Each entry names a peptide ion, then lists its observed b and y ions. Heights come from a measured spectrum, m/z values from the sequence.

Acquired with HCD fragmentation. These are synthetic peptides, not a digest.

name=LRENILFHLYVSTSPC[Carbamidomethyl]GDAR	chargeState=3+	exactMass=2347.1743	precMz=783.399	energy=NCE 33
mz, int, assignment
1325.615, 0.125, y12
1212.531, 0.409, y11
1049.468, 0.398, y10
1023.573, 0.151, b8
950.400, 0.561, y9
886.515, 0.842, b7
863.368, 0.160, y8
762.320, 0.154, y7
739.446, 0.280, b6
731.841, 0.016, y13^2
699.898, 0.081, b11^2
675.288, 0.262, y6
650.364, 0.373, b10^2
626.362, 0.094, b5
568.832, 0.597, b9^2
512.290, 1.000, b8^2
443.761, 0.017, b7^2
370.227, 0.022, b6^2
338.148, 0.017, y6^2
257.143, 0.015, b4^2
246.156, 0.368, y2
175.119, 0.108, y1

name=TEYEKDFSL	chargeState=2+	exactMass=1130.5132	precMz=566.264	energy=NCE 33
mz, int, assignment
1030.473, 0.033, y8
1000.426, 0.043, b8
913.394, 0.061, b7
901.430, 0.506, y7
766.325, 0.125, b6
738.367, 0.231, y6
651.298, 0.013, b5
609.324, 0.443, y5
523.203, 0.041, b4
481.229, 0.012, y4
451.219, 0.018, y7^2
394.161, 0.078, b3
383.666, 0.007, b6^2
366.202, 0.018, y3
231.098, 1.000, b2
219.134, 0.306, y2
132.102, 0.358, y1

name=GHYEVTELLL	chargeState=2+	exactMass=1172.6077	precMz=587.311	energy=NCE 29
mz, int, assignment
1042.520, 0.120, b9
929.436, 1.000, b8
816.352, 0.788, b7
687.310, 0.075, b6
586.262, 0.162, b5
487.194, 0.079, b4
465.222, 0.066, b8^2
408.680, 0.044, b7^2
358.270, 0.016, y3
358.151, 0.027, b3
344.158, 0.012, b6^2
245.186, 0.289, y2
195.088, 0.023, b2
132.102, 0.140, y1

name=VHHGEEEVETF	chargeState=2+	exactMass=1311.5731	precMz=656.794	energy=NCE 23
mz, int, assignment
1147.501, 0.055, b10
1076.453, 0.015, y9
1046.454, 0.426, b9
939.394, 0.003, y8
917.411, 0.241, b8
818.343, 0.105, b7
753.330, 0.005, y6
689.300, 0.033, b6
624.288, 0.009, y5
607.260, 0.006, y10^2
574.254, 1.000, b10^2
560.258, 0.070, b5
538.730, 0.003, y9^2
523.731, 0.530, b9^2
495.245, 0.022, y4
459.209, 0.156, b8^2
431.215, 0.004, b4
409.675, 0.039, b7^2
396.177, 0.102, y3
374.194, 0.023, b3
345.154, 0.002, b6^2
267.134, 0.548, y2
237.135, 0.039, b2
166.086, 0.161, y1

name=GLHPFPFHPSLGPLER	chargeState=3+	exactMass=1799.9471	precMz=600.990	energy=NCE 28
mz, int, assignment
1249.669, 0.034, y11
1005.548, 0.031, y9
933.473, 0.149, b8
868.489, 0.403, y8
815.928, 0.032, y14^2
813.925, 0.016, b15^2
796.414, 0.119, b7
771.436, 0.082, y7
747.399, 1.000, y13^2
698.872, 0.062, y12^2
684.404, 0.072, y6
644.335, 0.020, b12^2
625.338, 0.388, y11^2
615.825, 0.019, b11^2
571.320, 0.115, y5
552.293, 0.066, b5
514.298, 0.056, y4
503.277, 0.042, y9^2
467.240, 0.152, b8^2
434.748, 0.530, y8^2
405.224, 0.009, b4
308.172, 0.570, b3
304.162, 0.030, y2
175.119, 0.058, y1
171.113, 0.021, b2

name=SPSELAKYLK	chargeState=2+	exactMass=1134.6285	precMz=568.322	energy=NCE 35
mz, int, assignment
989.530, 0.103, b9
951.551, 0.617, y8
876.446, 0.131, b8
864.519, 0.229, y7
735.476, 0.288, y6
713.383, 0.087, b7
622.392, 0.306, y5
585.288, 0.050, b6
551.355, 0.106, y4
524.805, 1.000, y9^2
514.251, 0.124, b5
495.269, 0.076, b9^2
476.279, 0.261, y8^2
423.260, 0.225, y3
401.167, 0.174, b4
368.242, 0.040, y6^2
272.124, 0.148, b3
260.197, 0.207, y2
185.092, 0.645, b2
147.113, 0.777, y1

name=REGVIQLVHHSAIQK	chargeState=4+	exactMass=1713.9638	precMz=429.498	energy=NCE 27
mz, int, assignment
1032.595, 0.011, y9
919.511, 0.028, y8
820.442, 0.064, y7
796.468, 0.016, b7
720.907, 0.005, b13^2
683.383, 0.245, y6
664.365, 0.011, b12^2
637.372, 0.075, y11^2
628.847, 0.006, b11^2
580.830, 0.208, y10^2
555.325, 0.287, b5
546.325, 0.066, y5
516.801, 0.324, y9^2
460.259, 0.136, y8^2
459.293, 0.028, y4
443.246, 0.205, b12^3
442.241, 1.000, b4
425.251, 0.047, y11^3
410.725, 0.211, y7^2
388.255, 0.027, y3
387.556, 0.012, y10^3
344.870, 0.005, y9^3
343.172, 0.175, b3
342.195, 0.042, y6^2
286.151, 0.007, b2
278.166, 0.015, b5^2
275.171, 0.037, y2
147.113, 0.057, y1

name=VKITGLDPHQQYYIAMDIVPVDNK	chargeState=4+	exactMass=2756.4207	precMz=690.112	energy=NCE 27
mz, int, assignment
1101.561, 0.028, y10
1044.035, 0.134, b18^2
1030.524, 0.042, y9
987.493, 0.555, b17^2
929.980, 0.109, b16^2
899.483, 0.111, y8
864.459, 0.345, b15^2
828.941, 0.308, b14^2
784.456, 0.060, y7
772.399, 0.214, b13^2
727.435, 0.194, b7
690.867, 0.805, b12^2
671.372, 0.293, y6
620.322, 0.029, b16^3
612.408, 0.029, b6
572.304, 1.000, y5
475.251, 0.033, y4
376.183, 0.060, y3
336.190, 0.056, y6^2
286.656, 0.220, y5^2
261.156, 0.075, y2
147.113, 0.070, y1

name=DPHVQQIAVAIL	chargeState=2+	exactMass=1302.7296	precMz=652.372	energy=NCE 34
mz, int, assignment
1172.642, 0.015, b11
1059.558, 0.583, b10
988.521, 0.389, b9
889.453, 0.924, b8
818.416, 0.382, b7
705.331, 0.349, b6
577.273, 0.083, b5
530.283, 0.026, b10^2
494.764, 0.180, b9^2
449.214, 0.120, b4
445.230, 1.000, b8^2
409.711, 0.479, b7^2
353.169, 0.155, b6^2
350.146, 0.060, b3
316.223, 0.022, y3
245.186, 0.395, y2
132.102, 0.106, y1

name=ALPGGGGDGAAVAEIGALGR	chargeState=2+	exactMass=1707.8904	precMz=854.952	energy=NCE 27
mz, int, assignment
1524.776, 0.011, y18
1427.724, 0.014, y17
1370.702, 0.011, y16
1313.681, 0.011, y15
1293.643, 0.004, b16
1256.659, 0.011, y14
1199.638, 0.010, y13
1123.538, 0.004, b14
1084.611, 0.042, y12
1027.589, 0.009, y11
956.552, 0.040, y10
923.458, 0.006, b12
885.515, 0.030, y9
824.390, 0.006, b11
786.447, 0.060, y8
762.892, 1.000, y18^2
753.353, 0.005, b10
715.410, 0.016, y7
714.365, 0.004, y17^2
685.855, 0.004, y16^2
682.315, 0.003, b9
586.367, 0.017, y6
473.283, 0.031, y5
416.262, 0.004, y4
396.224, 0.005, b5
345.224, 0.008, y3
232.140, 0.009, y2
185.128, 0.006, b2
175.119, 0.006, y1

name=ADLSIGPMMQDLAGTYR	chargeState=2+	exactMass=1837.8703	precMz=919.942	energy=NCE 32
mz, int, assignment
1539.729, 0.056, y14
1452.697, 0.125, y13
1339.613, 1.000, y12
1282.592, 0.522, y11
1185.539, 0.074, y10
1054.499, 0.174, y9
923.458, 0.187, y8
795.400, 0.119, y7
726.852, 0.021, y13^2
680.373, 0.214, y6
670.310, 0.050, y12^2
641.800, 0.123, y11^2
567.289, 0.096, y5
557.293, 0.014, b6
500.271, 0.011, b5
496.251, 0.109, y4
439.230, 0.021, y3
387.187, 0.132, b4
338.182, 0.039, y2
300.155, 0.098, b3
187.071, 0.049, b2
175.119, 0.041, y1

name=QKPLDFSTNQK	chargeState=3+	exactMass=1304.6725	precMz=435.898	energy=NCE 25
mz, int, assignment
1049.526, 0.061, y9
952.473, 0.012, y8
839.389, 0.088, y7
729.393, 0.033, b6
724.362, 0.292, y6
589.314, 0.087, y10^2
582.325, 0.146, b5
580.291, 0.011, b10^2
577.294, 1.000, y5
525.267, 0.172, y9^2
516.261, 0.050, b9^2
490.262, 0.575, y4
467.298, 0.012, b4
408.716, 0.010, b7^2
389.214, 0.198, y3
365.200, 0.041, b6^2
362.685, 0.190, y6^2
291.666, 0.077, b5^2
289.151, 0.086, y5^2
275.171, 0.050, y2
257.161, 0.036, b2
245.635, 0.046, y4^2
147.113, 0.068, y1